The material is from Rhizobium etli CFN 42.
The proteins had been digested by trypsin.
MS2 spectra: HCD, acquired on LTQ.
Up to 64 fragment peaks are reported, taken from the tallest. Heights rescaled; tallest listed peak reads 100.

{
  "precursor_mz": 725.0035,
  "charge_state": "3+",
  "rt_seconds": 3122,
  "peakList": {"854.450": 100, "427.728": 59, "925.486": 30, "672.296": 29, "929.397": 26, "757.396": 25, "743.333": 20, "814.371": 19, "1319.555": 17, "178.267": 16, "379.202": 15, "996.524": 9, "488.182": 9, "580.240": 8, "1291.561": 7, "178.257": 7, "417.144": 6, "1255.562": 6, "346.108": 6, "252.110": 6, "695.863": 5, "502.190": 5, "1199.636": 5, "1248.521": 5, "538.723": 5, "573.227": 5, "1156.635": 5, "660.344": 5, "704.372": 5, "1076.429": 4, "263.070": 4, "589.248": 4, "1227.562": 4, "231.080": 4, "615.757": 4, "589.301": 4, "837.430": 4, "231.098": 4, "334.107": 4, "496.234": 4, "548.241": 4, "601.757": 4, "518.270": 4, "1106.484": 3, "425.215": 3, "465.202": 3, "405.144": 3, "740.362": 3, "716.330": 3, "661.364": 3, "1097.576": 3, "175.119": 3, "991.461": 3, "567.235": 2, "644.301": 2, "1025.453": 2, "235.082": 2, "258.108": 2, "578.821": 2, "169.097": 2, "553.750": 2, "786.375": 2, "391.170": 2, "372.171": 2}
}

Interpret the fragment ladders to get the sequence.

The precursor sits at m/z 725.0035 with charge 3+, so the neutral mass is 2171.989 Da.

y series, C-terminal residue first, counted from water plus a proton (19.018):
y1 175.119: +156.101 = R
y ion 518.270: +343.151 = a stretch of undetermined residues
y ion 589.301: +71.031 = A
y ion 660.344: +71.043 = A
y ion 757.396: +97.052 = P
y ion 854.450: +97.054 = P
y ion 925.486: +71.036 = A
y ion 996.524: +71.038 = A
y ion 1097.576: +101.052 = T
Going from the last y ion to the whole peptide (MH+): 1075.42 = a stretch of undetermined residues

b ladder (N-terminus first), start = proton (1.007):
b ion 502.190: +501.183 = a stretch of undetermined residues
b ion 573.227: +71.037 = A
b ion 672.296: +99.069 = V
b ion 743.333: +71.037 = A
b ion 814.371: +71.038 = A
b ion 929.397: +115.026 = D
b ion 1076.429: +147.032 = M(+15.99)
b ion 1248.521: +172.092 = a gap that fits A + T (order open)
b ion 1319.555: +71.034 = A

That gives <501.183>AVAADM[Oxidation]TAAPPAA<343.151>R; these steps do not settle the rest.

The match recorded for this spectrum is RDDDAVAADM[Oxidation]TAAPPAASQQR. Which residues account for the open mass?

501.183: RDDD, 501.182 by calculation
343.151: SQQ, 343.149 by calculation
Calculated mass 2171.987 Da; observed 2171.989 Da.

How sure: 99%
Fragment assignments: y1 (175.119) | y4 (518.270) | y5 (589.301) | y6 (660.344) | y7 (757.396) | y7++ (379.202) | y8 (854.450) | y8++ (427.728) | y9 (925.486) | y10 (996.524) | y11 (1097.576) | b4 (502.190) | b5 (573.227) | b6 (672.296) | b7 (743.333) | b7++ (372.171) | b8 (814.371) | b9 (929.397) | b9++ (465.202) | b10 (1076.429) | b10++ (538.723) | b11++ (589.248) | b12 (1248.521) | b13 (1319.555) | y8-NH3 (837.430) | b11-H2O++ (580.240) | b12-H2O++ (615.757) | b13-CH4SO (1255.562) | a6 (644.301) | a8 (786.375) | a13 (1291.561) | int AP (169.097) | int AAD (258.108) | int DM[Oxidation] (263.070) | int ADM[Oxidation] (334.107) | int AADM[Oxidation] (405.144)